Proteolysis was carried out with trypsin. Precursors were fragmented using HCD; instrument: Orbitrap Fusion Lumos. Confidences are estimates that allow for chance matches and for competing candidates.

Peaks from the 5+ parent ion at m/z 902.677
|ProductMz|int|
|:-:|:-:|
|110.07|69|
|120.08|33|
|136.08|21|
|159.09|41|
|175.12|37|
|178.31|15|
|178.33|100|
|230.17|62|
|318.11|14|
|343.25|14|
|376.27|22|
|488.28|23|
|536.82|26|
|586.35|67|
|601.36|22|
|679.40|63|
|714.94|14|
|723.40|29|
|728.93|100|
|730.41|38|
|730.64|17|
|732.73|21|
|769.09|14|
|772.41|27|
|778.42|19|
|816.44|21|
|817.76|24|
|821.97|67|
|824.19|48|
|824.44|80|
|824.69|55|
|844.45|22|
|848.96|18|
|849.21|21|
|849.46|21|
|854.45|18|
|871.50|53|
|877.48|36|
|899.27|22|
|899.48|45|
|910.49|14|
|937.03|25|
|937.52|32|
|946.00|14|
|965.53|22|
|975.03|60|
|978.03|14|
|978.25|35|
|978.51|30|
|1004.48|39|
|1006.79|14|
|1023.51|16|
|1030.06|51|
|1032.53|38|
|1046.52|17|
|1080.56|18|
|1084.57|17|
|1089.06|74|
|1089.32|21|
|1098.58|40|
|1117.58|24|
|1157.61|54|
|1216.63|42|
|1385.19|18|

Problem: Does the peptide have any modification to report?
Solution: Yes. To be listed: a TMT 6/10/11-plex tag on the N-terminus, a TMT 6/10/11-plex tag on K5, a TMT 6/10/11-plex tag on K19 and carbamidomethylation on C25.

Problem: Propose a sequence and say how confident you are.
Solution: (tmt)-LGADK(tmt)EVWVWVMGEHHLDK(tmt)PYDVLC(cam)NEIIAER
Posterior probability: 99%
Alternative assignments: nothing close

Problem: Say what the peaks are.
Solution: 728.93 is b(9)++, 1089.06 is y(16)++, 110.07 is H immonium, 586.35 is b(7)++, 821.97 is b(10)++, 679.40 is b(8)++, 230.17 is intact tag, 975.03 is y(14)++, 1157.61 is y(17)++, 871.50 is b(11)++, 1030.06 is b(14)++, 899.48 is prec-NH3^5 13C, 1216.63 is y(10)+, 159.09 is W immonium, 1098.58 is b(15)++, 1004.48 is y(8)+, 730.41 is y(6)+, 1032.53 is y(15)++, 175.12 is y(1)+, 536.82 is b(6)++, 937.03 is b(12)++, 817.76 is y(18)+++, 1117.58 is y(9)+, 488.28 is y(4)+, 965.53 is b(13)++, 899.27 is prec-NH3^5, 844.45 is y(7)+, 601.36 is y(5)+, 732.73 is b(15)+++, 136.08 is Y immonium, 778.42 is b(16)+++, 854.45 is b(18)+++, 1080.56 is y(16)-NH3++, 343.25 is b(1)+, 318.11 is int MGE

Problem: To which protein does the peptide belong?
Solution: SH2 domain-containing protein 4A (SH2D4A, Q9H788), residues 70 to 101.

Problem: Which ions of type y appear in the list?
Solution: y1, y4, y5, y6, y7, y8, y9, y10, y14, y15, y16, y17 and y18.

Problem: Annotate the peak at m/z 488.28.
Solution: The ion observed at m/z 488.28 is y(4)+. It represents the last 4 residues (IAER), charge 1+.